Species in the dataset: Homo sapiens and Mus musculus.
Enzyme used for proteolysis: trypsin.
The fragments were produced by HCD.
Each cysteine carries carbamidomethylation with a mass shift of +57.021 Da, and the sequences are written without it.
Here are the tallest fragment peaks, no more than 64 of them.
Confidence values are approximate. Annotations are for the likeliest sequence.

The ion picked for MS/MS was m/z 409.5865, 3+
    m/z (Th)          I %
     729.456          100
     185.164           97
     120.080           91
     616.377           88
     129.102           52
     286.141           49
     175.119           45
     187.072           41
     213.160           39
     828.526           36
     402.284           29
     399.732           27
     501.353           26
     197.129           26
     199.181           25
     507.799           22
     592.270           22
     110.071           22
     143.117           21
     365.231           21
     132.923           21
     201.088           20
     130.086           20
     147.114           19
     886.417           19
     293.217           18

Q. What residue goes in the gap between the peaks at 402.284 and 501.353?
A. Delta = 99.069; match: valine (V) (residue mass 99.068).

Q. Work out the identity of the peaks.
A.
| m/z | ion |
|---|---|
| 129.10 | y1-18 |
| 130.09 | y1-17 |
| 147.11 | y1 |
| 185.16 | a2 |
| 187.07 | internal-DA |
| 213.16 | b2 |
| 286.14 | internal-VDA |
| 365.23 | y6^2+ |
| 402.28 | y3 |
| 501.35 | y4 |
| 507.80 | y9^2+ |
| 616.38 | y5 |
| 729.46 | y6 |
| 828.53 | y7 |

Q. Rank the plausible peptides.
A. {"LVDAVLDVVRK": "99%"}

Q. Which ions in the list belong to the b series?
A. b2.

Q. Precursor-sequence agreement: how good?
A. Compared with the calculated m/z (409.5871), the error amounts to -1.4 ppm.